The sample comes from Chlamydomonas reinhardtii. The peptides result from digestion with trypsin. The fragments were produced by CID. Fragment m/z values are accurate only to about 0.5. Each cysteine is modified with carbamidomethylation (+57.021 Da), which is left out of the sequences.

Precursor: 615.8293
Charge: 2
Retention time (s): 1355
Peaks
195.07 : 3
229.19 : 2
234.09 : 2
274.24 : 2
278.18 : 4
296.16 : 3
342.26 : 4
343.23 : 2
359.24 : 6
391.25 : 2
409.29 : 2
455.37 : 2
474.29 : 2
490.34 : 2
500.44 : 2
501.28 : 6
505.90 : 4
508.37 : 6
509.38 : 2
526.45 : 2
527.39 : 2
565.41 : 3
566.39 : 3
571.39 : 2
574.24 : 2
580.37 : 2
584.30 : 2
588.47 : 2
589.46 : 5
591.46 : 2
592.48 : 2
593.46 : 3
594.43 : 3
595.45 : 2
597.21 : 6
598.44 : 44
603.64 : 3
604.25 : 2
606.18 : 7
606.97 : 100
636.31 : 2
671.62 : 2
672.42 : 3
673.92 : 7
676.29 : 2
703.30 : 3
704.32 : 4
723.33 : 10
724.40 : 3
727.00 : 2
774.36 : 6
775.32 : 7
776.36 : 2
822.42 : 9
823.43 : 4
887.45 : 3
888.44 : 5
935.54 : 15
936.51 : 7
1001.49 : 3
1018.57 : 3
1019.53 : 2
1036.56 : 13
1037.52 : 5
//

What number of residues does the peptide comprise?
Number of residues: 12.

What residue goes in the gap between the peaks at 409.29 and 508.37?
The gap amounts to 99.08; the matching residue is valine (V) at residue mass 99.07.

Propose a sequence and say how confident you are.
#1 GHTLVSASTVMK (0.99)

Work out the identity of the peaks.
195.07 is b2; 296.16 is b3; 359.24 is y3-H2O; 391.25 is b4-H2O; 409.29 is b4; 490.34 is b5-H2O; 508.37 is b5; 509.38 is b5+i; 565.41 is y5; 606.97 is parent-H2O^2; 636.31 is y6; 723.33 is y7; 724.40 is y7+i; 822.42 is y8; 823.43 is y8+i; 935.54 is y9; 936.51 is y9+i; 1018.57 is y10-H2O; 1036.56 is y10; 1037.52 is y10+i

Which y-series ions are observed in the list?
y5, y6, y7, y8, y9 and y10.

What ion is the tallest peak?
It is parent-H2O^2 at m/z 606.97: the whole peptide after loss of water.

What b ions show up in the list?
b2, b3, b4 and b5.

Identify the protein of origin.
Large ribosomal subunit protein uL18c (CHLRE_01g052100v5, A8HNJ8), residues 73 to 84.